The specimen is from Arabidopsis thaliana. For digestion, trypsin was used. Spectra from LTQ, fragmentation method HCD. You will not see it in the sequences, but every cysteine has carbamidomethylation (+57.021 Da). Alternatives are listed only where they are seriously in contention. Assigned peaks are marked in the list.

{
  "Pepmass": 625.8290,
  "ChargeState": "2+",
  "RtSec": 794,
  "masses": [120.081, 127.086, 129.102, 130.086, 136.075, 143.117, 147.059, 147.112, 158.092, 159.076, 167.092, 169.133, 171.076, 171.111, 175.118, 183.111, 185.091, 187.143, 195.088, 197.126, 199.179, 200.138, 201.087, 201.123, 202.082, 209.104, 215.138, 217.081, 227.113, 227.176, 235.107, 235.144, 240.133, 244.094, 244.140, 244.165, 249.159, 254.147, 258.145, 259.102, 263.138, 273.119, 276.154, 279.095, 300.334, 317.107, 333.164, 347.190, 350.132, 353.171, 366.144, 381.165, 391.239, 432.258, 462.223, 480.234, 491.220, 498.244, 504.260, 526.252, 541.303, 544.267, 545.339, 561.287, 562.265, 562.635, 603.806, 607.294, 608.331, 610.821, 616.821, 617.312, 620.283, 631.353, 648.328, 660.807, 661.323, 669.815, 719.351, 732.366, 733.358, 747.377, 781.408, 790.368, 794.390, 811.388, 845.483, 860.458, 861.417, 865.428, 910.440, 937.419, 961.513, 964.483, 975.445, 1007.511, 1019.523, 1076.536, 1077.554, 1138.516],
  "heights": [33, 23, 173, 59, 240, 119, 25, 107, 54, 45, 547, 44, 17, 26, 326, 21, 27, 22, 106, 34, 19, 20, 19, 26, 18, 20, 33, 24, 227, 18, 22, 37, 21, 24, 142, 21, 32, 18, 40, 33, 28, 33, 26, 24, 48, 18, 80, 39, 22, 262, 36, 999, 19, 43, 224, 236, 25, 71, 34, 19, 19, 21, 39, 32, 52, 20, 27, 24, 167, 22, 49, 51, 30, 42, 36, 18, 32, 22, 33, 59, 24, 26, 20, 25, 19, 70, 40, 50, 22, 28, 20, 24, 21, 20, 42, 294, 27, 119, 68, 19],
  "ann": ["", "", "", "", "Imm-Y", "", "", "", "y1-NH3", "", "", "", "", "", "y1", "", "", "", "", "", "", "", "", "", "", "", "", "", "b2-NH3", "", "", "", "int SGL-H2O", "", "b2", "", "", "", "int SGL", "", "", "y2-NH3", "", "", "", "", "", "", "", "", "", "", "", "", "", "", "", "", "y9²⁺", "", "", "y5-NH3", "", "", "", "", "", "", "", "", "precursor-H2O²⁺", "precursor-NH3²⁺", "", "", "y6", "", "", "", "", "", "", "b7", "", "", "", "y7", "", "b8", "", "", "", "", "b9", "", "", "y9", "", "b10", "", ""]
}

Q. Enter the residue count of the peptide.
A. The peptide has 11 residues.

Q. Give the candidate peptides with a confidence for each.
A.
* SRPVYSGLTDR [near certain, 99%]

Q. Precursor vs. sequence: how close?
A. Calculation gives m/z 625.8280, hence an error of +1.6 ppm.

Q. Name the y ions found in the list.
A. y1, y6, y7 and y9.